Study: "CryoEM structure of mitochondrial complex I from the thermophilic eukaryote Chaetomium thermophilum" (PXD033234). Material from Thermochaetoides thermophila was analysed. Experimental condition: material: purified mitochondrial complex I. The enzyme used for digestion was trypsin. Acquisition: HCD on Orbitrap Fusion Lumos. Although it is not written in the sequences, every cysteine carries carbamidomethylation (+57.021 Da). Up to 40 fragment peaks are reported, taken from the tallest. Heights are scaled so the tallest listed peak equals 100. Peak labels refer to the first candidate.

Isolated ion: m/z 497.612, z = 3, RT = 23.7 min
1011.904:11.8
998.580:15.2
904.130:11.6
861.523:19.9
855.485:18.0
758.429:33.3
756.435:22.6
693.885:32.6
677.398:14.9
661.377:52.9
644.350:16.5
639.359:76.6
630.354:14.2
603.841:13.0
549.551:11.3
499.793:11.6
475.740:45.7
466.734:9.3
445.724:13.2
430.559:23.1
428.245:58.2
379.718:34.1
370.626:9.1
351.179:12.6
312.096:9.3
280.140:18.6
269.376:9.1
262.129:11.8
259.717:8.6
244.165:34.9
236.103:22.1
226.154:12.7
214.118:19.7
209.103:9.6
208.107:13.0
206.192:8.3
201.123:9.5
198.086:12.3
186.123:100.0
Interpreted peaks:
ion	m/z
y(2) +PK	244.165
y(6)	677.398
y(8) +AI	861.523
y(9) +H	998.580
y(9)²⁺	499.793
y(11)²⁺ +AH	603.841
y(12)²⁺ +A	639.359
b(2) +NV	214.118
b(7)²⁺	351.179
y(2)-H2O	226.154
y(12)-H2O²⁺	630.354
a(2)	186.123
internal AAH	280.140
What it could be:
1. NVAAHHAISAKFPK	0.99
Modifications: none; Calculated mass: 1489.8154 Da; Share of listed intensity explained: 41%; Cleavages seen: 7 of 13; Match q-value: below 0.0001; Measured neutral mass: 1489.814 Da; Order taken from the database: N1-V2, A4-H5, S9-F12, P13-K14